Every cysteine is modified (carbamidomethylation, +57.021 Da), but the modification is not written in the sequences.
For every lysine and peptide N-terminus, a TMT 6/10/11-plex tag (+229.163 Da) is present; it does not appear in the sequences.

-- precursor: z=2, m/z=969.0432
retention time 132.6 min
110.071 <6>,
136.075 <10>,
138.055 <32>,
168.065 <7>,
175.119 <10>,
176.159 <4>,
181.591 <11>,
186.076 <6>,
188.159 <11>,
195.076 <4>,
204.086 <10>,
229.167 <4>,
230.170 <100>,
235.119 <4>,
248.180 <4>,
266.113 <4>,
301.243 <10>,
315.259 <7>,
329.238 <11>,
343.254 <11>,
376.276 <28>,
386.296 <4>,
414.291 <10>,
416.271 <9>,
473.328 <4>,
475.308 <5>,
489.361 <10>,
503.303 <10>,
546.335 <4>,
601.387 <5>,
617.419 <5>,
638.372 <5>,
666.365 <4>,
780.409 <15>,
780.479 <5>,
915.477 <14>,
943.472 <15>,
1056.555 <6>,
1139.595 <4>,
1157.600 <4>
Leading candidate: VSSYGGYLTYQIK (confidence 99%)
Mods: only the fixed ones | Chemical formula: C85[13C]8H143N17[15N]2O25 | Monoisotopic mass: 1936.0712 Da | Bonds covered: 11 of 12 | Precursor neutral mass: 1936.072 Da
Fragment assignments:
110.071 <6> ?,
136.075 <10> immonium Y,
138.055 <32> ?,
168.065 <7> ?,
175.119 <10> ?,
176.159 <4> ?,
181.591 <11> ?,
186.076 <6> ?,
188.159 <11> ?,
195.076 <4> ?,
204.086 <10> ?,
229.167 <4> ?,
230.170 <100> tag ion,
235.119 <4> ?,
248.180 <4> ?,
266.113 <4> ?,
301.243 <10> a1,
315.259 <7> ?,
329.238 <11> b1,
343.254 <11> ?,
376.276 <28> y1,
386.296 <4> ?,
414.291 <10> ?,
416.271 <9> b2,
473.328 <4> ?,
475.308 <5> a3,
489.361 <10> y2,
503.303 <10> b3,
546.335 <4> ?,
601.387 <5> ?,
617.419 <5> y3,
638.372 <5> a4,
666.365 <4> b4,
780.409 <15> b6,
780.479 <5> y4,
915.477 <14> a7,
943.472 <15> b7,
1056.555 <6> b8,
1139.595 <4> b9-H2O,
1157.600 <4> b9

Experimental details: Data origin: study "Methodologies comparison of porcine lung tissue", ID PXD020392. The sample material stems from Sus scrofa domesticus. The sample: material: lung tissue; tmt mix: control and hydrogen sulfide inhalation lung samples; fraction: fraction 4. Digestion: trypsin. Setup: Orbitrap Fusion Lumos, HCD.